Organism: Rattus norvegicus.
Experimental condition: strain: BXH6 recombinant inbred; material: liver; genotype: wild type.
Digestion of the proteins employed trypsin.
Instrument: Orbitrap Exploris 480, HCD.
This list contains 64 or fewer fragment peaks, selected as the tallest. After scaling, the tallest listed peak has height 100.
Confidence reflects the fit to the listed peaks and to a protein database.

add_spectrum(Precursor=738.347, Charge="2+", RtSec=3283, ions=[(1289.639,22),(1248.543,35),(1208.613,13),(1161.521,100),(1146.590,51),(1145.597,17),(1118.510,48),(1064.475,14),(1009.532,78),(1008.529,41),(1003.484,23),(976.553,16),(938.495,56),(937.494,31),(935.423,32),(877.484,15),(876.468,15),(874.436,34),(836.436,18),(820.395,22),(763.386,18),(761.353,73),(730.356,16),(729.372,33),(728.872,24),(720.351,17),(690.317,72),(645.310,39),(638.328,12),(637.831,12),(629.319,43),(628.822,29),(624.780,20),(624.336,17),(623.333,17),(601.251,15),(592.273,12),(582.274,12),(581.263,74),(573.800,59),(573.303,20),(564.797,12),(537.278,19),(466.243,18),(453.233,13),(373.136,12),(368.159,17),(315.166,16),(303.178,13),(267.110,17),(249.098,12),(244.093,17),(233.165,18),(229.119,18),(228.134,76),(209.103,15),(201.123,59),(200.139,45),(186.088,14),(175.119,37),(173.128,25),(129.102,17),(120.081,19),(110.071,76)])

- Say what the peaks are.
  {"175.119": "y1", "820.395": "y8", "935.423": "y9", "1064.475": "y10", "1161.521": "y11", "581.263": "y11++", "1248.543": "y12", "624.780": "y12++", "228.134": "b2", "315.166": "b3", "200.139": "a2"}

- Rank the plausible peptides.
  NLSPEDGGSIEAMR, probability 0.99
Likely interfering peptide: DLQDELAGNSEQR, charge 2, m/z 737.84; its peaks: b2 229.119, y2 303.178, y6 690.317, y7 761.353, y8 874.436, y9 1003.484, y10 1118.510